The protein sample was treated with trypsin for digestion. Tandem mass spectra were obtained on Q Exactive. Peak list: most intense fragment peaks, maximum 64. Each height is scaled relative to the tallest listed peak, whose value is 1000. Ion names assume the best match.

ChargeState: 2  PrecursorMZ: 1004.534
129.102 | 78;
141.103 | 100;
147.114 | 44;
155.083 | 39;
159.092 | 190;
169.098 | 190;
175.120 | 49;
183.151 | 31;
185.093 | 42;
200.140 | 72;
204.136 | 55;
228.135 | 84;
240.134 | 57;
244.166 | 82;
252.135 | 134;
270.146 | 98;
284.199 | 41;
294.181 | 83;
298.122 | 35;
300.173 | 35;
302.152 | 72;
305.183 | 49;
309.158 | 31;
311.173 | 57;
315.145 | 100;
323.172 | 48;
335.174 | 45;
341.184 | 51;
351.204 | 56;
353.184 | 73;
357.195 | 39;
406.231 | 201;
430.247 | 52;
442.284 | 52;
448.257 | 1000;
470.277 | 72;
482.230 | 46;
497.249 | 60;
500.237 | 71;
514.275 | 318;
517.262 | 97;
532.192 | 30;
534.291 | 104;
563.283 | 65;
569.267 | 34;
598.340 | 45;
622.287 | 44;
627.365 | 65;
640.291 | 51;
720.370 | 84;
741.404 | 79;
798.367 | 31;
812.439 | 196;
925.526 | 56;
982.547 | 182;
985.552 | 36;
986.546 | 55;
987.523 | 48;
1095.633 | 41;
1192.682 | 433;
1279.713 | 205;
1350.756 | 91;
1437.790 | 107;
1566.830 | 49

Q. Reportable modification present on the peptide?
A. None to report.

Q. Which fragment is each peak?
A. 175.120 = y1, 514.275 = y4, 627.365 = y5, 741.404 = y6, 812.439 = y7, 925.526 = y8, 982.547 = y9, 1095.633 = y10, 1192.682 = y11, 1279.713 = y12, 1350.756 = y13, 1437.790 = y14, 1566.830 = y15, 169.098 = b2, 240.134 = b3, 341.184 = b4, 497.249 = y4-NH3, 323.172 = b4-H2O, 640.291 = b7-H2O, 798.367 = b9-H2O, 141.103 = a2, 252.135 = internal-PAT-H2O, 270.146 = internal-PAT, 284.199 = internal-IGI, 500.237 = internal-PATTE

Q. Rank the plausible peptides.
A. APATTESASPIGIANLPNQR (confidence 90%)

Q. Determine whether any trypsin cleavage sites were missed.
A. Zero missed sites.